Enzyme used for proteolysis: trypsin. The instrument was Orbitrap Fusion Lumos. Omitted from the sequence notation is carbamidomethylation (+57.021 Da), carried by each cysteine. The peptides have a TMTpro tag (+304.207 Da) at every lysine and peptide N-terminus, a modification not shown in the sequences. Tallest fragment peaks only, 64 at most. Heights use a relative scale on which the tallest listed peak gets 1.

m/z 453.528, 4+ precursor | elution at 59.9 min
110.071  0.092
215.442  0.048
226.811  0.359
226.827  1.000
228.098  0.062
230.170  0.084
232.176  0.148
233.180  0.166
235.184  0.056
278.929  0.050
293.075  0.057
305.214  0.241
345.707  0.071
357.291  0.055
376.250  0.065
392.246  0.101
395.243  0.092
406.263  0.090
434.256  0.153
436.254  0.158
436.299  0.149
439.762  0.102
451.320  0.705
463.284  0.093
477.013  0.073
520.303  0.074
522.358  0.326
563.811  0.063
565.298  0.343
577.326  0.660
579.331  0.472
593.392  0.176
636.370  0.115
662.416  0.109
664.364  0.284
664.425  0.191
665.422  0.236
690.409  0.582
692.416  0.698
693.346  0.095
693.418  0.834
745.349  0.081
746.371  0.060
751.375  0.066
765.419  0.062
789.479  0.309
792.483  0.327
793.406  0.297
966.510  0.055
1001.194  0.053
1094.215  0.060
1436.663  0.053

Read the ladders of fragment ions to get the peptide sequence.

From precursor m/z 453.528 and charge 4+, the neutral mass comes to 1810.083 Da.

y-ion ladder, read starting at the C-terminus, from H2O plus a proton (19.018):
y1 451.320: +432.302 = K(+304.21)
y2 522.358: +71.038 = A
y3 593.392: +71.034 = A
y4 664.425: +71.033 = A
From the final y ion to the whole peptide (MH+): 1146.67 = an unread stretch

Stepping through the b ions from the N-terminus, beginning from a proton (1.007):
b1 392.246: +391.239 = S with the terminal +304.21
b2 463.284: +71.038 = A
b3 520.303: +57.019 = G
b4 577.326: +57.023 = G
b5 690.409: +113.083 = L/I
b6 789.479: +99.070 = V

Joining the ladders at b 789.479 and y 664.425: 358.19 = an unread stretch

What the steps support is SAGGLV[gap 358.19]AAAK; they leave the rest open. L is written for L/I.

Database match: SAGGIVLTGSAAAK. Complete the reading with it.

Gap 358.19 -> LTGS (358.185)
Total: 1810.081 Da calculated, 1810.083 Da from the precursor.

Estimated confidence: 99%
What each peak is: 305.214 tag ion; 392.246 b1; 451.320 y1; 463.284 b2; 520.303 b3; 522.358 y2; 577.326 b4; 593.392 y3; 662.416 a5; 664.425 y4; 690.409 b5; 789.479 b6